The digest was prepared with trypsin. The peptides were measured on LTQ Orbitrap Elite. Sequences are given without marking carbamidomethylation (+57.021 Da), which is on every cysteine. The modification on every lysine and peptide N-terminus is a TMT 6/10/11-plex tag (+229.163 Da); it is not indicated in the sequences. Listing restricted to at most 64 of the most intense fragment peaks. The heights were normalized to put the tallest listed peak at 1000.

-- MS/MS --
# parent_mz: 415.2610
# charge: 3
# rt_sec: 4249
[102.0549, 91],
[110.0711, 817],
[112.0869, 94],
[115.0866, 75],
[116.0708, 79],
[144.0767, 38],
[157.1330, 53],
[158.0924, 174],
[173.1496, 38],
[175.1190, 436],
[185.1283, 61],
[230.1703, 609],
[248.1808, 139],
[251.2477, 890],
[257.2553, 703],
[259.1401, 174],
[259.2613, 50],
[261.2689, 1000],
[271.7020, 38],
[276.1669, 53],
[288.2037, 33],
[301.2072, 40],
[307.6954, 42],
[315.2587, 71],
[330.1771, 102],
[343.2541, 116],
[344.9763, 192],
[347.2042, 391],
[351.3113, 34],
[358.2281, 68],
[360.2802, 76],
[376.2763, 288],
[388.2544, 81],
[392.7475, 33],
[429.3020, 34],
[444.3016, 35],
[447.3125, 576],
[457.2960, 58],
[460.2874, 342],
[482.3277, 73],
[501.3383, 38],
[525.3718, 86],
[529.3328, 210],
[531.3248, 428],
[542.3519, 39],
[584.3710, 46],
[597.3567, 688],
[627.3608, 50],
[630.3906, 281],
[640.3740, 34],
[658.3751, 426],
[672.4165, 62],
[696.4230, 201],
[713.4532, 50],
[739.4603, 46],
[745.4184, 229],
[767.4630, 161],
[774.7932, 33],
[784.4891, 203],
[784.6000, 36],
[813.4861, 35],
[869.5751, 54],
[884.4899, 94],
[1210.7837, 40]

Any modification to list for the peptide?
No, none to report.

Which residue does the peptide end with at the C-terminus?
Arginine, R.

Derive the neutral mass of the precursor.
M = (m/z − 1.00728) × 3 = 1242.761 Da.

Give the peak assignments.
175.1190,y1 +R
276.1669,y2 +T
347.2042,y3 +A
460.2874,y4 +I
531.3248,y5 +A
630.3906,y6 +V
745.4184,y7 +D
343.2541,b1 +L
307.6954,b3 2+ +RD
713.4532,b4 +V
784.4891,b5 +A
392.7475,b5 2+
158.0924,y1-NH3
259.1401,y2-NH3
330.1771,y3-NH3
884.4899,y8-NH3
482.3277,b2-NH3
597.3567,b3-NH3
696.4230,b4-NH3
767.4630,b5-NH3
315.2587,a1
112.0869,imm(R-NH3)
230.1703,tag ion

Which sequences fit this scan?
LRDVAIATR [very high, 99%]